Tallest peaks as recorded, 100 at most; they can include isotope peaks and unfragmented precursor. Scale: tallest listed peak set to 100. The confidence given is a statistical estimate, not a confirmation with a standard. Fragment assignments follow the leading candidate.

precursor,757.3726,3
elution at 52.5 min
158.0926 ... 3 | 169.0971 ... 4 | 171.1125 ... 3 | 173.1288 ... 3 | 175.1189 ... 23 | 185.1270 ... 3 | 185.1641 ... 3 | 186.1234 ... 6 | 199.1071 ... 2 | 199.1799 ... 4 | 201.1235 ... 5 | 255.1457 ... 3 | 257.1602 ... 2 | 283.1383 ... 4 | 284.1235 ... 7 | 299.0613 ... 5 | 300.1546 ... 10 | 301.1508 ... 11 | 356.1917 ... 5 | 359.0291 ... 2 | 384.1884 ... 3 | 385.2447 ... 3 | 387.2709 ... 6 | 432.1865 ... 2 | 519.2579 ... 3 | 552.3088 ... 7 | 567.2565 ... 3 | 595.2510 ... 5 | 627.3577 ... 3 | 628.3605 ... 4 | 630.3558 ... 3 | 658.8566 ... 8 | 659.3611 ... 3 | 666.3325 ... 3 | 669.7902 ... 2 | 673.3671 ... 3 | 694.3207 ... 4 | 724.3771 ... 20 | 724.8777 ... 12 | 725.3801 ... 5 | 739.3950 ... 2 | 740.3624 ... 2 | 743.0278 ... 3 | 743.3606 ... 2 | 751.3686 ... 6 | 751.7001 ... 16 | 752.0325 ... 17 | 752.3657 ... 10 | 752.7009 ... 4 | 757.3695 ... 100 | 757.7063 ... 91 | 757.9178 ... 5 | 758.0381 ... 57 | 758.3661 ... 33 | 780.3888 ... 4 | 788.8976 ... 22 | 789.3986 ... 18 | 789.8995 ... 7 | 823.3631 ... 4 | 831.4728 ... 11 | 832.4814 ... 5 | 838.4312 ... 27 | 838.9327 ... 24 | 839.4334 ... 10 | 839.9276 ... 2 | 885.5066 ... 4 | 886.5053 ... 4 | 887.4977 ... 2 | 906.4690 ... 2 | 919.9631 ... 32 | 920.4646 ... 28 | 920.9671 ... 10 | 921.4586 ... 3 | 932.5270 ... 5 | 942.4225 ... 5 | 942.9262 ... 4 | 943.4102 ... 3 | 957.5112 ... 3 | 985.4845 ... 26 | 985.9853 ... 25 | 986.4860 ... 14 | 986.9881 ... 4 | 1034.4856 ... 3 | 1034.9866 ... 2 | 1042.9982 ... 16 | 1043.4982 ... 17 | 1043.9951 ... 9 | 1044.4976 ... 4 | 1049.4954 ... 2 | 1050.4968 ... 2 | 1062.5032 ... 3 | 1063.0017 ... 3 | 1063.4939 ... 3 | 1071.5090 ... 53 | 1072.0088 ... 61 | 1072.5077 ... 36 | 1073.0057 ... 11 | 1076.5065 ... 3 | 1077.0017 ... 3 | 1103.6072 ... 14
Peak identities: 175.1189 -> y1 +R; 387.2709 -> y3 +LV; 831.4728 -> y7; 932.5270 -> y8 +T; 658.8566 -> y12^2; 724.3771 -> y13^2 +M; 788.8976 -> y14^2 +E; 838.4312 -> y15^2 +V; 919.9631 -> y16^2 +Y; 985.4845 -> y17^2 +M; 1042.9982 -> y18^2 +D; 1071.5090 -> y19^2 +G; 186.1234 -> b2 +KG; 301.1508 -> b3 +D; 432.1865 -> b4 +M; 595.2510 -> b5 +Y; 694.3207 -> b6 +V; 823.3631 -> b7 +E; 942.4225 -> b17^2; 158.0926 -> y1-NH3; 257.1602 -> y2-NH3; 780.3888 -> y14-NH3^2; 1034.4856 -> y18-NH3^2; 1062.5032 -> y19-H2O^2; 169.0971 -> b2-NH3; 283.1383 -> b3-H2O; 284.1235 -> b3-NH3; 567.2565 -> a5; 751.3686 -> parent-H2O^3; 751.7001 -> parent-NH3^3; 757.3695 -> parent^3; 171.1125 -> TP-CO internal; 199.1071 -> TP internal; 659.3611 -> y12^2 iso1; 724.8777 -> y13^2 iso1; 725.3801 -> y13^2 iso2; 752.0325 -> parent-NH3^3 iso1; 752.3657 -> parent-NH3^3 iso2; 752.7009 -> parent-NH3^3 iso3; 757.7063 -> parent^3 iso1; 758.0381 -> parent^3 iso2; 758.3661 -> parent^3 iso3; 789.3986 -> y14^2 iso1; 789.8995 -> y14^2 iso2; 832.4814 -> y7 iso1; 838.9327 -> y15^2 iso1; 839.4334 -> y15^2 iso2; 839.9276 -> y15^2 iso3; 920.4646 -> y16^2 iso1; 920.9671 -> y16^2 iso2; 942.9262 -> b17^2 iso1; 985.9853 -> y17^2 iso1; 986.4860 -> y17^2 iso2; 986.9881 -> y17^2 iso3; 1034.9866 -> y18-NH3^2 iso1; 1043.4982 -> y18^2 iso1; 1043.9951 -> y18^2 iso2; 1044.4976 -> y18^2 iso3; 1063.0017 -> y19-H2O^2 iso1; 1063.4939 -> y19-H2O^2 iso2; 1072.0088 -> y19^2 iso1; 1072.5077 -> y19^2 iso2; 1073.0057 -> y19^2 iso3
Peptide call: KGDMYVEMGGNRTPAFELVR
Match confidence: 99%
Modifications: none | Elemental formula: C98H156N28O30S2 | Calculated mass: 2269.0984 Da | Precursor mass error: -1.1 ppm | Matched intensity: 88% | Bonds covered: 12 of 19 | Protein: Carbon monoxide dehydrogenase/acetyl-CoA synthase subunit alpha (P27988) | Residues: 335-354 | Protein's organism: Moorella thermoacetica

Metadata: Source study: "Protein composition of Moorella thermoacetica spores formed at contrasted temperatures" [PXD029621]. This sample is of Moorella thermoacetica ATCC 39073 origin. Sample details: strain: ATCC 39073; material: spores; treatment: sporulation at 55 °C; medium: meat liver agar; extract: total spore protein extract. Enzyme: trypsin. Data were collected with HCD fragmentation on Exactive Plus.